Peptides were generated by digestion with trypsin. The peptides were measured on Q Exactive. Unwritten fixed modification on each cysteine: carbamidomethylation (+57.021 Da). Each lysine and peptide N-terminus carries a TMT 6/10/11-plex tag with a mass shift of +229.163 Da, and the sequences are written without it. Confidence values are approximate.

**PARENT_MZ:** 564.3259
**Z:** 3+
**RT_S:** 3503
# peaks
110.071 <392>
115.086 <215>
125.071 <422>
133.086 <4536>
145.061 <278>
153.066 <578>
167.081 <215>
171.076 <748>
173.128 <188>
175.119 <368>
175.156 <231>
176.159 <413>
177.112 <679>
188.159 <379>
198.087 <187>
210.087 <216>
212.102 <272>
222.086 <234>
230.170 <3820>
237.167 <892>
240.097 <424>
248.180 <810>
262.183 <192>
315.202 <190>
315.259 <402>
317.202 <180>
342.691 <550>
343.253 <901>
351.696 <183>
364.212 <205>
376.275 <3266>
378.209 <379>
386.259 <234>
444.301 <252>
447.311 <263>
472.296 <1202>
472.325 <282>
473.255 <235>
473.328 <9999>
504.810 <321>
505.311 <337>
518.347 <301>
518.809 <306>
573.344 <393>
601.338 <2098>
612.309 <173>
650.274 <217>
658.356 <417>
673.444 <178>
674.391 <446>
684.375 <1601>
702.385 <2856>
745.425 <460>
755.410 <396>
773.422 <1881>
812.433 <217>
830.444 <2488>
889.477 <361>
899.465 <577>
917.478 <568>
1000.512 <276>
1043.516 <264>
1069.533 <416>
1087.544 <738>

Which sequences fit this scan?
1) LEETAGSTSIPK	0.99

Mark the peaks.
* 473.328 = y2
* 230.170 = tag ion
* 376.275 = y1
* 702.385 = b4
* 830.444 = b6
* 601.338 = b3
* 773.422 = b5
* 684.375 = b4-H2O
* 472.296 = b2
* 343.253 = b1
* 237.167 = y2++
* 1087.544 = b9-H2O
* 899.465 = b7-H2O
* 917.478 = b7
* 745.425 = a5
* 674.391 = a4
* 315.259 = a1
* 755.410 = b5-H2O
* 573.344 = a3
* 889.477 = a7
* 145.061 = int GS
* 1000.512 = b8-H2O
* 444.301 = a2
* 812.433 = b6-H2O
* 364.212 = y9+++
* 673.444 = y4